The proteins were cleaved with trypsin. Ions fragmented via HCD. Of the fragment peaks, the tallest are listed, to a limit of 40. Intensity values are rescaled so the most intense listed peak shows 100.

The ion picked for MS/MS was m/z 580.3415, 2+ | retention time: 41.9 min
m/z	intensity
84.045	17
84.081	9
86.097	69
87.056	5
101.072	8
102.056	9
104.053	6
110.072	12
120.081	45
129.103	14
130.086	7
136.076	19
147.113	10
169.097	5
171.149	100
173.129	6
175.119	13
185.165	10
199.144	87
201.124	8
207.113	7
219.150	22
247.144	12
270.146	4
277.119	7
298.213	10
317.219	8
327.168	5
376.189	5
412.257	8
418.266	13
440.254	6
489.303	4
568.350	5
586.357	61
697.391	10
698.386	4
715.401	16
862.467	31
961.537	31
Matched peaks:
y1	147.113
y3	317.219
y4	418.266
y5	489.303
y6	586.357
y7	715.401
y8	862.467
y9	961.537
b2	199.144
b3	298.213
y1-H2O	129.103
y1-NH3	130.086
y6-H2O	568.350
y7-H2O	697.391
a2	171.149
int. PA	169.097
int. VF-CO	219.150
int. VF	247.144
int. PAT	270.146
int. FE	277.119
int. PATG	327.168
int. VFE	376.189
int. PATGL	440.254
imm(E-H2O)	84.045
imm(K-NH3)	84.081
imm(L/I)	86.097
imm(E)	102.056
imm(F)	120.081
Candidate: VVVFEPATGLK (high)
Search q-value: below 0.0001 | Precursor neutral mass: 1158.668 Da | Order not fixed by the main ion series: G9-L10